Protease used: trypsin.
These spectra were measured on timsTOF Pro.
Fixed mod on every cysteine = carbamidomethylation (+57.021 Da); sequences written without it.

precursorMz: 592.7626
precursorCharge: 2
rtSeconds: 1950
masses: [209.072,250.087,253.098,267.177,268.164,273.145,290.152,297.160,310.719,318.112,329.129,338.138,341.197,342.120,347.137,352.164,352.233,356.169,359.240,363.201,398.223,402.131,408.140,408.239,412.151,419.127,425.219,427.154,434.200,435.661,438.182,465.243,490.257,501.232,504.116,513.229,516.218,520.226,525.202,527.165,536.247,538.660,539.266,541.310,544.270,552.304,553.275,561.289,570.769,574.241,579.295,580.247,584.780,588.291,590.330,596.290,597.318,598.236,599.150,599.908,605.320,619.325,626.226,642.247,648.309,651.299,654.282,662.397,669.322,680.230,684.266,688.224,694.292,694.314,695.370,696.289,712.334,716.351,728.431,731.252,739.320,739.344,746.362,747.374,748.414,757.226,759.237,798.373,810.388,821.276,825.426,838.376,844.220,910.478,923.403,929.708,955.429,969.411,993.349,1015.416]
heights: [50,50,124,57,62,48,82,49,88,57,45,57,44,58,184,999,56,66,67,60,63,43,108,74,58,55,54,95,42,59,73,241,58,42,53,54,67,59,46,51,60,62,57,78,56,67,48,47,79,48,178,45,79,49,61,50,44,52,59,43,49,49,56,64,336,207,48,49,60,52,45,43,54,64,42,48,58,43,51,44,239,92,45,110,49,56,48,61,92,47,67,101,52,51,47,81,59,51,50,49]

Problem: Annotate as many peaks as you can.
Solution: 250.087 y2 | 347.137 y3 | 253.098 b2 | 352.164 b3 | 465.243 b4 | 579.295 b5 | 290.152 b5(2+) | 739.320 b6 | 838.376 b7 | 329.129 y3-H2O | 561.289 b5-H2O

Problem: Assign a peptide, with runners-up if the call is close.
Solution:
1) DHVINCVPAC, 99%